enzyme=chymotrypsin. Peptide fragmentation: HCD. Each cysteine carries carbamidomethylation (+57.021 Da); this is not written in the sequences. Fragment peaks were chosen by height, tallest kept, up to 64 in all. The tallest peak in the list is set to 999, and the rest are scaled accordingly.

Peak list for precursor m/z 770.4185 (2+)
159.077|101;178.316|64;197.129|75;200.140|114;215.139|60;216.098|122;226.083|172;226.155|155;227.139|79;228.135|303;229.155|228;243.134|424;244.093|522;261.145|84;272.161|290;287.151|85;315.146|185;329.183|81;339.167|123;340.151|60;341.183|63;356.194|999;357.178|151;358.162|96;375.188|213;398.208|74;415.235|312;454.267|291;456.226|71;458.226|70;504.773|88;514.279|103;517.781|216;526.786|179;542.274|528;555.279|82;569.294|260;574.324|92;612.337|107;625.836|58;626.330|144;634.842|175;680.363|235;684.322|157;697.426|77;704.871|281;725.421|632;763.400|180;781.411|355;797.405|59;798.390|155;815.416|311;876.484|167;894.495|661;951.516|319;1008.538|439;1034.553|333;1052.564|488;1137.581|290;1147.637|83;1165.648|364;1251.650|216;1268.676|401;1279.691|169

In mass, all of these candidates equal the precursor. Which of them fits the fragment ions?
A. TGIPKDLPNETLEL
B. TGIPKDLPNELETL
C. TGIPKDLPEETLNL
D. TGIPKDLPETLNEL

The answer is D. Counting the matched b and y ions gives 10 for A, 8 for B, 9 for C and 15 for D.

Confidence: 0.99
Ion assignments: b2 at 159.077, TL-H2O internal at 197.129, LN-CO internal at 200.140, TL internal at 215.139, NE-CO internal at 216.098, NE-H2O internal at 226.083, PK internal at 226.155, LN internal at 228.135, y2-H2O at 243.134, NE internal at 244.093, y2 at 261.145, b3 at 272.161, TLN internal at 329.183, PKD internal at 341.183, y3-H2O at 357.178, y3-NH3 at 358.162, y3 at 375.188, IPKD internal at 454.267, ETLN internal at 458.226, b10-H2O++ at 517.781, b10++ at 526.786, PETLN internal at 555.279, b11-H2O++ at 574.324, b6 at 612.337, y11-H2O++ at 625.836, y11-NH3++ at 626.330, y11++ at 634.842, PKDLPE internal at 680.363, PETLNE internal at 684.322, a7 at 697.426, b13++ at 704.871, b7 at 725.421, y7-H2O at 797.405, y7-NH3 at 798.390, y7 at 815.416, b9 at 951.516, b10-H2O at 1034.553, b10 at 1052.564, b11-H2O at 1147.637, b11 at 1165.648, y11-NH3 at 1251.650, y11 at 1268.676, b12 at 1279.691